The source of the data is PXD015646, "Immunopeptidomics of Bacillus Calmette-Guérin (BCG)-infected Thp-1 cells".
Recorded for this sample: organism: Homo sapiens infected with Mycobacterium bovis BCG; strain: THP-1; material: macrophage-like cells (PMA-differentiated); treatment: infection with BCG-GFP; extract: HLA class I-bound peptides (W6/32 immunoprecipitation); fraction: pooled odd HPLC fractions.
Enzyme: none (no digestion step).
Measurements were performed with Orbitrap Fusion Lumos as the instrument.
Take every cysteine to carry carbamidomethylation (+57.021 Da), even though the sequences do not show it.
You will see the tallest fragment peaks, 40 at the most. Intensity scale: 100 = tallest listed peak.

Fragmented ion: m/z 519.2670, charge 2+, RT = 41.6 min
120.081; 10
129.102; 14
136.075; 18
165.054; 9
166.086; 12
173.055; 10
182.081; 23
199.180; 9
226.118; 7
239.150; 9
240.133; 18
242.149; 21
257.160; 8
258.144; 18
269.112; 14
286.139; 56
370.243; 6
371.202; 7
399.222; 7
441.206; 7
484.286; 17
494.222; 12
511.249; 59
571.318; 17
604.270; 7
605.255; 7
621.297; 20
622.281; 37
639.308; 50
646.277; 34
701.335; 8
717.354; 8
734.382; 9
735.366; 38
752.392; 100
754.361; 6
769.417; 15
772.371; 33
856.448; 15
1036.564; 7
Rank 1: DGIIQKNSY
Confidence in the match: 0.99
Modified residues: none
Cleavages seen: 6 of 8
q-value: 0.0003
Precursor neutral mass: 1036.519 Da
Peak identities:
ion	m/z
imm Y	136.075
b2	173.055
y1	182.081
internal IQ	242.149
internal QK	257.160
a3	258.144
y2	269.112
b3	286.139
internal IQK	370.243
internal QKN	371.202
b4	399.222
internal IQKN	484.286
y4-NH3	494.222
y4	511.249
y5-H2O	621.297
y5-NH3	622.281
y5	639.308
y6-H2O	734.382
y6-NH3	735.366
y6	752.392
b7	769.417
b8	856.448